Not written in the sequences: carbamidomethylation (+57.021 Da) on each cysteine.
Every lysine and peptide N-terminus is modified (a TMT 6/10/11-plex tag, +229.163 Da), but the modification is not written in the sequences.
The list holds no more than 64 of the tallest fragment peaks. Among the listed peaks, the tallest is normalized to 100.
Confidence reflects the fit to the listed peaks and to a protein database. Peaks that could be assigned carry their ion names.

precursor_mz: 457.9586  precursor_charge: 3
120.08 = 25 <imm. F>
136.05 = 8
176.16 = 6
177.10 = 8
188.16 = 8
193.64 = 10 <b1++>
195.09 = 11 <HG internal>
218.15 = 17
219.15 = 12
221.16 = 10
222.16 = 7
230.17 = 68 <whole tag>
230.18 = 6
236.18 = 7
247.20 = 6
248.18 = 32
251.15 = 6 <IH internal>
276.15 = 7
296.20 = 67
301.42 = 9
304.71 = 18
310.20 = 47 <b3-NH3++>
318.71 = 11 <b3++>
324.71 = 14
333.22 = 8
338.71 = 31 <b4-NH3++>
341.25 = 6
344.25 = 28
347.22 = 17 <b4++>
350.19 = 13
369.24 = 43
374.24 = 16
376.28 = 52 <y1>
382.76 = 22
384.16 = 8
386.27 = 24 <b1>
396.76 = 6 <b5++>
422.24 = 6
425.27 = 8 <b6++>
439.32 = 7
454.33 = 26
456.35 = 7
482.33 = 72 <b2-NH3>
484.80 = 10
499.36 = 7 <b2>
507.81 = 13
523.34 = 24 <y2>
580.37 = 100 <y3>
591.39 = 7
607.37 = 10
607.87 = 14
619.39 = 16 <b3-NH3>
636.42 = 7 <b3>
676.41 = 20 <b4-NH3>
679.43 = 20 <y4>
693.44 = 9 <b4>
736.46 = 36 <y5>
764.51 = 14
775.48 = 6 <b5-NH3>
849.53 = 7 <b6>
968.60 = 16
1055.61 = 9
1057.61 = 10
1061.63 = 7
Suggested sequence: RIHGVGFK, probability 99%
Modified residues: only the fixed ones; Molecular formula: C58[13C]8H108N16[15N]2O13; Theoretical neutral mass: 1370.8552 Da; Matched intensity: 54%; Bond coverage: 7 of 7; Measured neutral mass: 1370.854 Da; Order not shown by the fragments: none

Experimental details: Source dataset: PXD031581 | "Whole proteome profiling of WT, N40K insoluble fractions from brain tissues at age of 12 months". The biological material was derived from Mus musculus. Conditions of this sample: run type: fraction series; material: hippocampus; time: 12 months of age; extract: RIPA-insoluble fraction (8 M urea, 2% SDS); tmt mix: wild type and N40K transgenic; fraction: 30. Enzyme: trypsin. Which instrument and fragmentation? Q Exactive HF and HCD.